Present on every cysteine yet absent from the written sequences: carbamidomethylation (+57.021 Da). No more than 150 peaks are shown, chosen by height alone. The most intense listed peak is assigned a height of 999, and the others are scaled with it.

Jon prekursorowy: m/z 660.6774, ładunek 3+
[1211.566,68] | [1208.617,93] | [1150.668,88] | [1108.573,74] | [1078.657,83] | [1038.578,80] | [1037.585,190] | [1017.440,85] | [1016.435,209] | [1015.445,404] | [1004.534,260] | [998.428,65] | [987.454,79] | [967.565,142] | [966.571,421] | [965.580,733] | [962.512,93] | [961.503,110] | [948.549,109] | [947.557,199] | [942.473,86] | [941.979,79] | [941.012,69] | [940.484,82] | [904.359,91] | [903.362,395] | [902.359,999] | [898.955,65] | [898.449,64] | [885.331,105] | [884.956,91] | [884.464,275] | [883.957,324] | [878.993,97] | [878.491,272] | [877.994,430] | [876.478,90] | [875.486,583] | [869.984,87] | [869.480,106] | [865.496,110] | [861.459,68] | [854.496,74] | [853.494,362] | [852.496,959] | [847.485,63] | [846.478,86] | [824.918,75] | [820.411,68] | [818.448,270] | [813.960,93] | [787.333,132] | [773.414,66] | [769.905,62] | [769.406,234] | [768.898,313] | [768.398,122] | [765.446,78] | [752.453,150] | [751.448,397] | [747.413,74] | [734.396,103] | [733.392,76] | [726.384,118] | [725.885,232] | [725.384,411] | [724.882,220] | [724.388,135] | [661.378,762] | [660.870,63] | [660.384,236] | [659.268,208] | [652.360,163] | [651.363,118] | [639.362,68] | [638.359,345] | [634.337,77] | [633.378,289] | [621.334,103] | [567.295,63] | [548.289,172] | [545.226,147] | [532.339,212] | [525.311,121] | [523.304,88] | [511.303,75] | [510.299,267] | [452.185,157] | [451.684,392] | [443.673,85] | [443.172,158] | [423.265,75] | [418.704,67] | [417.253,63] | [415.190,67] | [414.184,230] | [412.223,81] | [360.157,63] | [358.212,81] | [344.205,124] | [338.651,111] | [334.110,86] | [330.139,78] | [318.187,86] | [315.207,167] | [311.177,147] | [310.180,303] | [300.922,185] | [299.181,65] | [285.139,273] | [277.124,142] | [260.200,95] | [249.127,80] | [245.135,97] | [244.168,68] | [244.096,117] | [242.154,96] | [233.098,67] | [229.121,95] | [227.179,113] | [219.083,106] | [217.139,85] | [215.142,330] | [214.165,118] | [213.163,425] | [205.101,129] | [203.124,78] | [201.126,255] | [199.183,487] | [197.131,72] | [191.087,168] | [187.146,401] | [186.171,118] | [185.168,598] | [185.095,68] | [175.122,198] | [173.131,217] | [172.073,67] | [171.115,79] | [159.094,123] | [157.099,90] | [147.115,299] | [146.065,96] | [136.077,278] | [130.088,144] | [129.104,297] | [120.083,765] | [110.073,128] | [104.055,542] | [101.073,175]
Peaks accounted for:
- 147.115: y1+
- 310.180: y2+
- 423.265: y3+
- 510.299: y4+
- 638.359: y5+
- 751.448: y6+
- 852.496: y7+
- 965.580: y8+
- 1078.657: y9+
- 285.139: b2+
- 414.184: b3+
- 545.226: b4+
- 330.139: b5++
- 787.333: b6+
- 902.359: b7+
- 451.684: b7++
- 1015.445: b8+
- 129.104: y1-H2O+
- 130.088: y1-NH3+
- 621.334: y5-NH3+
- 885.331: b7-NH3+
- 443.172: b7-NH3++
- 1211.566: b10-H2O+
- 987.454: a8+
- 173.131: internal-SI-CO
- 187.146: internal-LT-CO
- 197.131: internal-LT-H2O
- 199.183: internal-IL-CO
- 201.126: internal-SI
- 215.142: internal-LT
- 227.179: internal-IL
- 229.121: internal-DI
- 242.154: internal-LQ
- 244.096: internal-QD
- 101.073: imm(Q)
- 104.055: imm(M)
- 110.073: imm(H)
- 120.083: imm(F)
- 136.077: imm(Y)
- 415.190: b3+ M+1
- 443.673: b7-NH3++ M+1
- 452.185: b7++ M+1
- 511.303: y4+ M+1
- 639.362: y5+ M+1
- 752.453: y6+ M+1
- 853.494: y7+ M+1
- 854.496: y7+ M+2
- 903.362: b7+ M+1
- 904.359: b7+ M+2
Leading candidate: FHEMNQDILTLQSIYK
Match confidence: 99%
Next best: none close
Molecular formula: C89H138N22O27S | Error: +14.2 ppm | Bonds covered: 14 of 15 | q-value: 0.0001 | From protein: Phosphotransferase family protein (RAK27_15640, A0AAW9JWT1) | Location: 243-258 | Organism: Carnobacterium maltaromaticum | Precursor neutral mass: 1979.010 Da

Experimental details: Sample conditions: material: bacterial cells; medium: meat simulation medium; time: exponential growth phase. Digestion was done with trypsin. MS instrument: Q Exactive HF-X | fragmentation: HCD.